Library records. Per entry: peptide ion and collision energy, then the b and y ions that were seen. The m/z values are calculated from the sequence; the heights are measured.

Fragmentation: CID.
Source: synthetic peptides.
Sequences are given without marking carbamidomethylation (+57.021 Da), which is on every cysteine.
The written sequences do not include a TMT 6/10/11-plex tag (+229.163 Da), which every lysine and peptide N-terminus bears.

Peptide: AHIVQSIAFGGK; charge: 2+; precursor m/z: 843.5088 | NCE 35
mz: 301.207; ab: 22; label: b1,
mz: 376.276; ab: 8; label: y1,
mz: 411.258; ab: 2; label: y6 2+,
mz: 433.297; ab: 11; label: y2,
mz: 438.266; ab: 64; label: b2,
mz: 490.319; ab: 48; label: y3,
mz: 551.350; ab: 62; label: b3,
mz: 637.387; ab: 57; label: y4,
mz: 650.419; ab: 53; label: b4,
mz: 693.409; ab: 12; label: y11 2+,
mz: 708.424; ab: 93; label: y5,
mz: 778.477; ab: 47; label: b5,
mz: 821.508; ab: 34; label: y6,
mz: 865.509; ab: 13; label: b6,
mz: 908.540; ab: 61; label: y7,
mz: 978.593; ab: 22; label: b7,
mz: 1036.599; ab: 58; label: y8,
mz: 1049.630; ab: 43; label: b8,
mz: 1135.667; ab: 100; label: y9,
mz: 1196.699; ab: 20; label: b9,
mz: 1248.751; ab: 34; label: y10,
mz: 1253.720; ab: 6; label: b10,
mz: 1310.742; ab: 6; label: b11,
mz: 1385.810; ab: 20; label: y11

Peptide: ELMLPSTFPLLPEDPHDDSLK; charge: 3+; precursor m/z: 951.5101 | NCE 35
mz: 359.213; ab: 3; label: b1,
mz: 376.276; ab: 10; label: y1,
mz: 472.256; ab: 2; label: y6 2+,
mz: 472.297; ab: 14; label: b2,
mz: 489.360; ab: 5; label: y2,
mz: 520.782; ab: 2; label: y7 2+,
mz: 576.392; ab: 18; label: y3,
mz: 578.296; ab: 5; label: y8 2+,
mz: 603.337; ab: 15; label: b3,
mz: 691.344; ab: 4; label: y10 2+,
mz: 691.419; ab: 98; label: y4,
mz: 716.421; ab: 60; label: b4,
mz: 747.885; ab: 21; label: y11 2+,
mz: 806.446; ab: 21; label: y5,
mz: 813.474; ab: 1; label: b5,
mz: 852.954; ab: 22; label: y13 2+,
mz: 900.506; ab: 5; label: b6,
mz: 943.505; ab: 4; label: y6,
mz: 1001.554; ab: 13; label: b7,
mz: 1020.528; ab: 1; label: y16 2+,
mz: 1024.042; ab: 3; label: b16 2+,
mz: 1040.557; ab: 39; label: y7,
mz: 1069.054; ab: 10; label: y17 2+,
mz: 1081.556; ab: 5; label: b17 2+,
mz: 1125.596; ab: 5; label: y18 2+,
mz: 1139.069; ab: 5; label: b18 2+,
mz: 1148.622; ab: 47; label: b8,
mz: 1155.584; ab: 8; label: y8,
mz: 1182.585; ab: 3; label: b19 2+,
mz: 1191.117; ab: 1; label: y19 2+,
mz: 1239.127; ab: 2; label: b20 2+,
mz: 1247.659; ab: 1; label: y20 2+,
mz: 1284.627; ab: 4; label: y9,
mz: 1358.759; ab: 13; label: b10,
mz: 1381.680; ab: 100; label: y10,
mz: 1471.843; ab: 35; label: b11,
mz: 1494.764; ab: 5; label: y11,
mz: 1607.848; ab: 2; label: y12,
mz: 1697.939; ab: 3; label: b13,
mz: 1704.901; ab: 6; label: y13,
mz: 1812.965; ab: 22; label: b14

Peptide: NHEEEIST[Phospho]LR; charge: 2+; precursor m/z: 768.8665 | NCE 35
mz: 288.203; ab: 100; label: y2,
mz: 335.170; ab: 1; label: y5 2+,
mz: 344.213; ab: 16; label: b1,
mz: 434.704; ab: 4; label: b5 2+,
mz: 464.213; ab: 1; label: y7 2+,
mz: 469.217; ab: 4; label: y3,
mz: 481.272; ab: 15; label: b2,
mz: 491.246; ab: 8; label: b6 2+,
mz: 528.734; ab: 4; label: y8 2+,
mz: 556.249; ab: 9; label: y4,
mz: 610.315; ab: 42; label: b3,
mz: 625.269; ab: 3; label: b8 2+,
mz: 669.333; ab: 25; label: y5,
mz: 739.357; ab: 54; label: b4,
mz: 798.376; ab: 6; label: y6,
mz: 868.400; ab: 66; label: b5,
mz: 927.418; ab: 12; label: y7,
mz: 981.484; ab: 52; label: b6,
mz: 1056.461; ab: 4; label: y8,
mz: 1068.516; ab: 13; label: b7,
mz: 1193.520; ab: 10; label: y9,
mz: 1249.530; ab: 6; label: b8,
mz: 1362.614; ab: 10; label: b9

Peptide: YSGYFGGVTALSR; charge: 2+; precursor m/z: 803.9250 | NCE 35
mz: 262.151; ab: 3; label: y2,
mz: 375.235; ab: 4; label: y3,
mz: 393.234; ab: 34; label: b1,
mz: 446.272; ab: 6; label: y4,
mz: 454.253; ab: 1; label: y9 2+,
mz: 480.266; ab: 23; label: b2,
mz: 535.785; ab: 1; label: y10 2+,
mz: 537.287; ab: 20; label: b3,
mz: 547.320; ab: 10; label: y5,
mz: 564.296; ab: 1; label: y11 2+,
mz: 607.812; ab: 14; label: y12 2+,
mz: 646.388; ab: 8; label: y6,
mz: 700.350; ab: 57; label: b4,
mz: 703.410; ab: 16; label: y7,
mz: 760.431; ab: 46; label: y8,
mz: 847.419; ab: 42; label: b5,
mz: 904.440; ab: 24; label: b6,
mz: 907.500; ab: 42; label: y9,
mz: 961.462; ab: 45; label: b7,
mz: 1060.530; ab: 31; label: b8,
mz: 1070.563; ab: 15; label: y10,
mz: 1127.584; ab: 49; label: y11,
mz: 1161.578; ab: 17; label: b9,
mz: 1214.616; ab: 100; label: y12,
mz: 1232.615; ab: 23; label: b10,
mz: 1345.699; ab: 14; label: b11,
mz: 1432.731; ab: 20; label: b12

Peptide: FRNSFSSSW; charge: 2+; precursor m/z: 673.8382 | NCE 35
mz: 205.097; ab: 8; label: y1,
mz: 292.129; ab: 18; label: y2,
mz: 367.711; ab: 8; label: b4 2+,
mz: 377.239; ab: 5; label: b1,
mz: 441.245; ab: 13; label: b5 2+,
mz: 466.193; ab: 5; label: y4,
mz: 484.761; ab: 21; label: b6 2+,
mz: 528.277; ab: 41; label: b7 2+,
mz: 533.340; ab: 13; label: b2,
mz: 571.793; ab: 100; label: b8 2+,
mz: 613.262; ab: 5; label: y5,
mz: 647.383; ab: 10; label: b3,
mz: 700.294; ab: 3; label: y6,
mz: 734.415; ab: 5; label: b4,
mz: 814.337; ab: 5; label: y7,
mz: 881.483; ab: 10; label: b5,
mz: 968.515; ab: 13; label: b6,
mz: 970.438; ab: 8; label: y8,
mz: 1055.547; ab: 18; label: b7,
mz: 1142.579; ab: 21; label: b8

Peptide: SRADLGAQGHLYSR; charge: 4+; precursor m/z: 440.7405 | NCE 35
mz: 175.119; ab: 5; label: y1,
mz: 237.155; ab: 3; label: b2 2+,
mz: 262.151; ab: 5; label: y2,
mz: 269.653; ab: 3; label: y4 2+,
mz: 272.674; ab: 2; label: b3 2+,
mz: 317.202; ab: 2; label: b1,
mz: 330.187; ab: 52; label: b4 2+,
mz: 338.182; ab: 19; label: y5 2+,
mz: 366.693; ab: 9; label: y6 2+,
mz: 367.865; ab: 2; label: y10 3+,
mz: 386.729; ab: 2; label: b5 2+,
mz: 406.207; ab: 9; label: y11 3+,
mz: 408.221; ab: 100; label: b10 3+,
mz: 415.240; ab: 21; label: b6 2+,
mz: 425.214; ab: 74; label: y3,
mz: 430.722; ab: 81; label: y7 2+,
mz: 445.916; ab: 5; label: b11 3+,
mz: 450.759; ab: 16; label: b7 2+,
mz: 466.241; ab: 14; label: y8 2+,
mz: 473.303; ab: 9; label: b2,
mz: 481.920; ab: 10; label: y13 3+,
mz: 494.752; ab: 7; label: y9 2+,
mz: 500.270; ab: 9; label: b12 3+,
mz: 514.788; ab: 33; label: b8 2+,
mz: 529.281; ab: 5; label: b13 3+,
mz: 538.298; ab: 64; label: y4,
mz: 543.299; ab: 55; label: b9 2+,
mz: 544.340; ab: 60; label: b3,
mz: 551.294; ab: 40; label: y10 2+,
mz: 608.807; ab: 2; label: y11 2+,
mz: 611.828; ab: 19; label: b10 2+,
mz: 675.357; ab: 3; label: y5,
mz: 732.379; ab: 3; label: y6

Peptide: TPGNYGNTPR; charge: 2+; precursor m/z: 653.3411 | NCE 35
mz: 272.172; ab: 4; label: y2,
mz: 331.218; ab: 31; label: b1,
mz: 373.219; ab: 2; label: y3,
mz: 485.292; ab: 1; label: b3,
mz: 488.236; ab: 4; label: y9 2+,
mz: 544.284; ab: 4; label: y5,
mz: 599.335; ab: 6; label: b4,
mz: 707.347; ab: 4; label: y6,
mz: 762.398; ab: 4; label: b5,
mz: 819.420; ab: 5; label: b6,
mz: 821.390; ab: 2; label: y7,
mz: 878.411; ab: 4; label: y8,
mz: 933.463; ab: 7; label: b7,
mz: 975.464; ab: 100; label: y9,
mz: 1034.510; ab: 12; label: b8,
mz: 1131.563; ab: 3; label: b9

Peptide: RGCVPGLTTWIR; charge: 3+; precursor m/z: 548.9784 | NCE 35
mz: 175.119; ab: 27; label: y1,
mz: 193.639; ab: 2; label: b1 2+,
mz: 222.150; ab: 3; label: b2 2+,
mz: 288.203; ab: 27; label: y2,
mz: 302.165; ab: 23; label: b3 2+,
mz: 338.692; ab: 30; label: y5 2+,
mz: 351.700; ab: 36; label: b4 2+,
mz: 386.271; ab: 18; label: b1,
mz: 395.235; ab: 2; label: y6 2+,
mz: 400.226; ab: 15; label: b5 2+,
mz: 428.737; ab: 26; label: b6 2+,
mz: 443.293; ab: 10; label: b2,
mz: 472.272; ab: 73; label: y8 2+,
mz: 474.282; ab: 19; label: y3,
mz: 485.279; ab: 60; label: b7 2+,
mz: 521.806; ab: 44; label: y9 2+,
mz: 535.803; ab: 45; label: b8 2+,
mz: 575.330; ab: 34; label: y4,
mz: 586.326; ab: 100; label: b9 2+,
mz: 601.821; ab: 12; label: y10 2+,
mz: 603.323; ab: 7; label: b3,
mz: 630.332; ab: 4; label: y11 2+,
mz: 676.378; ab: 64; label: y5,
mz: 679.366; ab: 94; label: b10 2+,
mz: 702.392; ab: 30; label: b4,
mz: 735.908; ab: 57; label: b11 2+,
mz: 789.462; ab: 18; label: y6,
mz: 799.445; ab: 1; label: b5,
mz: 846.483; ab: 34; label: y7,
mz: 856.466; ab: 5; label: b6,
mz: 943.536; ab: 75; label: y8,
mz: 969.550; ab: 3; label: b7,
mz: 1042.604; ab: 3; label: y9,
mz: 1171.646; ab: 4; label: b9,
mz: 1202.635; ab: 2; label: y10,
mz: 1357.725; ab: 4; label: b10

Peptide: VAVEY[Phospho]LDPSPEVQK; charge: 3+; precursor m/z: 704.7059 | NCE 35
mz: 302.205; ab: 2; label: y3 2+,
mz: 329.239; ab: 7; label: b1,
mz: 376.276; ab: 38; label: y1,
mz: 400.276; ab: 2; label: b2,
mz: 415.253; ab: 100; label: y5 2+,
mz: 458.769; ab: 9; label: y6 2+,
mz: 499.344; ab: 12; label: b3,
mz: 504.334; ab: 42; label: y2,
mz: 507.295; ab: 71; label: y7 2+,
mz: 564.809; ab: 16; label: y8 2+,
mz: 603.403; ab: 22; label: y3,
mz: 621.351; ab: 4; label: y9 2+,
mz: 628.387; ab: 10; label: b4,
mz: 732.445; ab: 4; label: y4,
mz: 742.865; ab: 2; label: y10 2+,
mz: 807.387; ab: 3; label: y11 2+,
mz: 829.498; ab: 21; label: y5,
mz: 871.416; ab: 9; label: b5,
mz: 892.439; ab: 2; label: y13 2+,
mz: 916.530; ab: 4; label: y6,
mz: 984.500; ab: 12; label: b6,
mz: 1013.583; ab: 9; label: y7,
mz: 1099.527; ab: 75; label: b7,
mz: 1128.610; ab: 2; label: y8,
mz: 1283.612; ab: 29; label: b9

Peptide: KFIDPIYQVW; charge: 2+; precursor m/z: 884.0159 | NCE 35
mz: 304.166; ab: 1; label: y2,
mz: 432.224; ab: 1; label: y3,
mz: 530.334; ab: 2; label: b5 2+,
mz: 586.876; ab: 7; label: b6 2+,
mz: 587.428; ab: 5; label: b1,
mz: 595.287; ab: 2; label: y4,
mz: 668.407; ab: 19; label: b7 2+,
mz: 732.437; ab: 100; label: b8 2+,
mz: 734.497; ab: 2; label: b2,
mz: 781.971; ab: 62; label: b9 2+,
mz: 805.424; ab: 12; label: y6,
mz: 847.581; ab: 5; label: b3,
mz: 962.608; ab: 36; label: b4,
mz: 1172.744; ab: 8; label: b6,
mz: 1335.808; ab: 7; label: b7,
mz: 1463.866; ab: 2; label: b8

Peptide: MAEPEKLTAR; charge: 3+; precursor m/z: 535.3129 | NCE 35
mz: 175.119; ab: 8; label: y1,
mz: 230.648; ab: 10; label: y4 2+,
mz: 246.156; ab: 1; label: y2,
mz: 347.204; ab: 2; label: y3,
mz: 361.211; ab: 8; label: b1,
mz: 409.276; ab: 32; label: y5 2+,
mz: 432.248; ab: 14; label: b2,
mz: 460.288; ab: 2; label: y4,
mz: 522.324; ab: 100; label: y7 2+,
mz: 561.290; ab: 60; label: b3,
mz: 572.825; ab: 16; label: b6 2+,
mz: 586.845; ab: 6; label: y8 2+,
mz: 622.364; ab: 21; label: y9 2+,
mz: 629.367; ab: 23; label: b7 2+,
mz: 658.343; ab: 7; label: b4,
mz: 679.891; ab: 18; label: b8 2+,
mz: 715.410; ab: 42; label: b9 2+,
mz: 787.386; ab: 9; label: b5,
mz: 1043.641; ab: 1; label: y7

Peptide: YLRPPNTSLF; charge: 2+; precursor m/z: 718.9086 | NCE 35
mz: 279.170; ab: 4; label: y2,
mz: 366.202; ab: 2; label: y3,
mz: 393.234; ab: 18; label: b1,
mz: 428.766; ab: 1; label: b5 2+,
mz: 466.253; ab: 1; label: y8 2+,
mz: 485.787; ab: 8; label: b6 2+,
mz: 506.318; ab: 17; label: b2,
mz: 522.795; ab: 8; label: y9 2+,
mz: 536.311; ab: 10; label: b7 2+,
mz: 579.827; ab: 32; label: b8 2+,
mz: 636.369; ab: 100; label: b9 2+,
mz: 662.419; ab: 33; label: b3,
mz: 678.346; ab: 3; label: y6,
mz: 759.471; ab: 2; label: b4,
mz: 775.398; ab: 45; label: y7,
mz: 931.500; ab: 13; label: y8,
mz: 970.567; ab: 3; label: b6,
mz: 1044.584; ab: 21; label: y9,
mz: 1071.615; ab: 2; label: b7,
mz: 1158.647; ab: 7; label: b8,
mz: 1271.731; ab: 2; label: b9

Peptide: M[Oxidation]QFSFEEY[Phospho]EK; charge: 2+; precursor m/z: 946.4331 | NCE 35
mz: 376.276; ab: 69; label: y1,
mz: 377.206; ab: 28; label: b1,
mz: 505.318; ab: 49; label: y2,
mz: 652.333; ab: 50; label: b3,
mz: 739.365; ab: 25; label: b4,
mz: 748.348; ab: 67; label: y3,
mz: 877.391; ab: 26; label: y4,
mz: 886.433; ab: 35; label: b5,
mz: 1006.433; ab: 2; label: y5,
mz: 1015.476; ab: 47; label: b6,
mz: 1144.518; ab: 38; label: b7,
mz: 1153.502; ab: 67; label: y6,
mz: 1240.534; ab: 100; label: y7,
mz: 1387.602; ab: 66; label: y8,
mz: 1515.661; ab: 5; label: y9,
mz: 1516.590; ab: 41; label: b9

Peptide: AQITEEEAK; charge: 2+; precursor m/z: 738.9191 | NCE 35
mz: 301.207; ab: 34; label: b1,
mz: 376.276; ab: 38; label: y1,
mz: 429.266; ab: 78; label: b2,
mz: 447.313; ab: 77; label: y2,
mz: 542.350; ab: 52; label: b3,
mz: 576.355; ab: 47; label: y3,
mz: 643.398; ab: 30; label: b4,
mz: 705.398; ab: 55; label: y4,
mz: 772.440; ab: 45; label: b5,
mz: 834.441; ab: 36; label: y5,
mz: 901.483; ab: 49; label: b6,
mz: 935.488; ab: 100; label: y6,
mz: 1030.525; ab: 80; label: b7,
mz: 1048.572; ab: 49; label: y7,
mz: 1101.562; ab: 33; label: b8,
mz: 1176.631; ab: 32; label: y8